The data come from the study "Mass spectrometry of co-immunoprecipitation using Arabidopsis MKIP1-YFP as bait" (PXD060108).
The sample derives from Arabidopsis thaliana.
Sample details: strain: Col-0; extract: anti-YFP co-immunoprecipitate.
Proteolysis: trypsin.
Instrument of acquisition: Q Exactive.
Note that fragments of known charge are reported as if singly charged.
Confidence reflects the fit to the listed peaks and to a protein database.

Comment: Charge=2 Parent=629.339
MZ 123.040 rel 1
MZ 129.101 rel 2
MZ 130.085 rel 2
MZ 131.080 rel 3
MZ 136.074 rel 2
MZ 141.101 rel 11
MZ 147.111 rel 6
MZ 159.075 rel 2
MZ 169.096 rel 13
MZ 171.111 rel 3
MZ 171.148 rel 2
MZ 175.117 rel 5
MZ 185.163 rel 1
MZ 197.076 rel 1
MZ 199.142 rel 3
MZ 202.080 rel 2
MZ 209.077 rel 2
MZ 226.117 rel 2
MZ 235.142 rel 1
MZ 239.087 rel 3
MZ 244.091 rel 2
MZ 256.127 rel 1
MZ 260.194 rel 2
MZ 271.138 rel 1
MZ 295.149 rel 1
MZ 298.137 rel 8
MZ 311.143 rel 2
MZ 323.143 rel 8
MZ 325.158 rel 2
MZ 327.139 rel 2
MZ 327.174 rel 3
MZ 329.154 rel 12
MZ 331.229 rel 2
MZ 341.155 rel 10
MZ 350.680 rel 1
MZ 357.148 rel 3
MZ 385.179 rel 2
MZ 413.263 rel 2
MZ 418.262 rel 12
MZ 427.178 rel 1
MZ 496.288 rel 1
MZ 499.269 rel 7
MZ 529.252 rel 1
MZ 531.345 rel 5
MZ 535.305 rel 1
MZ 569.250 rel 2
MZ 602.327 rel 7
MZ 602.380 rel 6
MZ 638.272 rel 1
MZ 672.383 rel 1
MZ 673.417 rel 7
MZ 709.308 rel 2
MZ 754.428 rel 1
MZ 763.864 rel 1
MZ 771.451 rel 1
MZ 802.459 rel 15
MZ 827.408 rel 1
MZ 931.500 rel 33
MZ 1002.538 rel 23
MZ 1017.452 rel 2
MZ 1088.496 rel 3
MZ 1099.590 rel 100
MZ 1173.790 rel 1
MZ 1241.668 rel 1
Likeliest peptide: SAPAEEAAISALK
Est. probability: 0.99
Next best: none in contention
Calculated mass: 1256.6612 Da; Explained intensity: 70%; Cleavages seen: 11 of 12; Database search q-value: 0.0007; Precursor neutral mass: 1256.663 Da; Cleavage: one end was not made by the enzyme
Fragment assignments:
129.101  y1-H2O
130.085  y1-NH3
131.080  a2
141.101  int. AP-CO
147.111  y1
159.075  b2
169.096  int. AP
256.127  b3
260.194  y2
298.137  int. PAE
331.229  y3
418.262  y4
427.178  int. PAEE
531.345  y5
569.250  int. PAEEAA
602.380  y6
638.272  b7-H2O
673.417  y7
709.308  b8-H2O
802.459  y8
931.500  y9
1002.538  y10
1099.590  y11